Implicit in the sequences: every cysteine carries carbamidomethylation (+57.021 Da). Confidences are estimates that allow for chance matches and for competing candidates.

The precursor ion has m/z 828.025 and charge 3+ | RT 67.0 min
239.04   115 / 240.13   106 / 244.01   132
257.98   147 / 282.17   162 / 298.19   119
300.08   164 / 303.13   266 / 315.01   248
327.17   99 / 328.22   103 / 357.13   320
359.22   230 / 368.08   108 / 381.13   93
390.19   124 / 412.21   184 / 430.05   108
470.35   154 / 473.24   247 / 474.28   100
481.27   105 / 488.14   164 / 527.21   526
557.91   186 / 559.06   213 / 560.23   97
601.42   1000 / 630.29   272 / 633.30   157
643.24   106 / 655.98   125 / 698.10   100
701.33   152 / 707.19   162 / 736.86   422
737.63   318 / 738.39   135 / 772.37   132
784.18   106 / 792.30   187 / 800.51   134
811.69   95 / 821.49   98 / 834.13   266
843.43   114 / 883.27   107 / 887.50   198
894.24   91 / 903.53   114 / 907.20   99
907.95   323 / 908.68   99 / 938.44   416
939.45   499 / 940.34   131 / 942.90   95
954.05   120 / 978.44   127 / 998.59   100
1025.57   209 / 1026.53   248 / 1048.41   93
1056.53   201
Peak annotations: y3 = 359.22, y4 = 488.14, y6 = 630.29, y7 = 701.33, y8 = 772.37, y9 = 887.50, y12++ = 601.42, y16++ = 800.51, y19++ = 978.44, b4 = 412.21, b5 = 527.21, b8 = 883.27
Top candidate: [Gln->pyro-Glu]-QTAQDPCVPDSVPGCDAAAAEPSR
Match confidence: confident
Formula: C100H156N30O40S2; Bonds covered: 10 of 23; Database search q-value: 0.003; Measured neutral mass: 2481.053 Da; Residues whose order the peaks leave open: Q1-Q4, P6-V8, P9-V12, P13-C15, P22-R24

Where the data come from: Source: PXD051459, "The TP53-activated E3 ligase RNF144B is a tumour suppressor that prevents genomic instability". Derived from Mus musculus. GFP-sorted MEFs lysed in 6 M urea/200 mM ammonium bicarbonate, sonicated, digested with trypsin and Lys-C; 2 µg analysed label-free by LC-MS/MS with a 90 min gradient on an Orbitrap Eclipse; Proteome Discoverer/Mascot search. The sample: material: oncogene-expressing (E1A, HRas G12V) mouse embryonic fibroblasts; genotype: Rnf144b knockdown (shRNA); medium: DMEM with 10% FBS. Digestion was done with trypsin. Data were collected with HCD fragmentation on Orbitrap Eclipse. MS2 resolution: low (0.5 m/z tolerance).